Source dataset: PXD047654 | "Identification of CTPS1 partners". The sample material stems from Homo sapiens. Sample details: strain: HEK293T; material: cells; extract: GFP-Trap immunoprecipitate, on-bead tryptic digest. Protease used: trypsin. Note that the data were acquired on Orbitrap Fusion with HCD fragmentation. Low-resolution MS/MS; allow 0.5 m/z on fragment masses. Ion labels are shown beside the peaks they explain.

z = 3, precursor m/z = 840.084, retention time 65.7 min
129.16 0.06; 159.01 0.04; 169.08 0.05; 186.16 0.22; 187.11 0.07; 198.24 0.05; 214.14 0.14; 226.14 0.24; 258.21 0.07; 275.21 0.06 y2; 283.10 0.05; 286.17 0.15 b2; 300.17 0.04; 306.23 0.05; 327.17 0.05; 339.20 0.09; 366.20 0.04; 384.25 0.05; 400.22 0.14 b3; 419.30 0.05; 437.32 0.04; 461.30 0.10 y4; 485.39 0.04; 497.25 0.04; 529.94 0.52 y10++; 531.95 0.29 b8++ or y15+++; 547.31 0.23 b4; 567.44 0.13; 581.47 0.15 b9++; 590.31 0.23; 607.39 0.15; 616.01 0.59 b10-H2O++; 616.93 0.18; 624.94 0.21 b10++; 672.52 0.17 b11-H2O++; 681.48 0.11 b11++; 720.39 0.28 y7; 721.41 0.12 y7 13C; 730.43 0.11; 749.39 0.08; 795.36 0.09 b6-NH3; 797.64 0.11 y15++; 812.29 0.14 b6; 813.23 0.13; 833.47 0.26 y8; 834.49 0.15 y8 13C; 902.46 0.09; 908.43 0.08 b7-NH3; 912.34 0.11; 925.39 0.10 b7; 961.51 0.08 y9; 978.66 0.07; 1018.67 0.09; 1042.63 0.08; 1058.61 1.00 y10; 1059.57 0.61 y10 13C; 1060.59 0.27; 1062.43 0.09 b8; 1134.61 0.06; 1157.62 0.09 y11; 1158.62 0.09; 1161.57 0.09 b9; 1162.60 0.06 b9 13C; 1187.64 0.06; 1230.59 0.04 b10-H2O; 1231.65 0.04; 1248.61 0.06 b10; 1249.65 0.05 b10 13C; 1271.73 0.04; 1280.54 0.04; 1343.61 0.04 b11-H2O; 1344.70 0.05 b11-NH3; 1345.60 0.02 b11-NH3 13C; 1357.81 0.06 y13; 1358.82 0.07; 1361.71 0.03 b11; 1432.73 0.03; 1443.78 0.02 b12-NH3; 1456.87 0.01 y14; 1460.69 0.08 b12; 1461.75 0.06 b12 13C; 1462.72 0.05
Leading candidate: RENFC[Trioxidation]NIHVSLVPQLSATGEQK (fairly high)
PTMs: trioxidation on C5 | Monoisotopic mass: 2517.2282 Da | Explained intensity: 64% | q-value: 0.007 | Organism: Homo sapiens | Order not shown by the fragments: R1-E2, C5-N6, S16-T18, G19-E20, Q21-K22